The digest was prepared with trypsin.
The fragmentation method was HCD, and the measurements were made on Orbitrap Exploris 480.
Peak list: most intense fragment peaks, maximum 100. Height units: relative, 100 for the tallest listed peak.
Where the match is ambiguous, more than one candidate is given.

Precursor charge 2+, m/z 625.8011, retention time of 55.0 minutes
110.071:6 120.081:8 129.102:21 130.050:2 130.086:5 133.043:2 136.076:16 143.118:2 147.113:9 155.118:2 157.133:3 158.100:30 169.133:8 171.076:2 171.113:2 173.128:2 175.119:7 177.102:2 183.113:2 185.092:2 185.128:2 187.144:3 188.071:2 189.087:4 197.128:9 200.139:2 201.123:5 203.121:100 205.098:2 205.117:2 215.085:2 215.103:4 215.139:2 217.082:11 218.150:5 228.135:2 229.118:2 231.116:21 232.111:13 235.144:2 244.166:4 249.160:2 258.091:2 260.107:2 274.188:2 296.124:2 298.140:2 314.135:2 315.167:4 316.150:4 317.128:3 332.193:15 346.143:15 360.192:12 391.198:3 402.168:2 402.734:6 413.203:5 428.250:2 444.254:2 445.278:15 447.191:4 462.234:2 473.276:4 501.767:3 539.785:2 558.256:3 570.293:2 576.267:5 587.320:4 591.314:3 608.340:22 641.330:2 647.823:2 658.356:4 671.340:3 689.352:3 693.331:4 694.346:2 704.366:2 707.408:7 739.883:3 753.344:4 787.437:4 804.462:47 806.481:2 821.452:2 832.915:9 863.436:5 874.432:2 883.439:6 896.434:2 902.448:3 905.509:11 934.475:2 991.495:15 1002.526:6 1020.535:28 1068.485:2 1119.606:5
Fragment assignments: 120.081 [immonium F], 133.043 [a1+], 175.119 [y1+], 232.111 [a2+], 260.107 [b2+], 317.128 [b3+], 693.331 [y6+], 863.436 [y8+], 934.475 [y9+], 991.495 [y10+]
Putative IDs:
#1 C[Carbamidomethyl]VGAGLFQAGDR (confidence 0.40)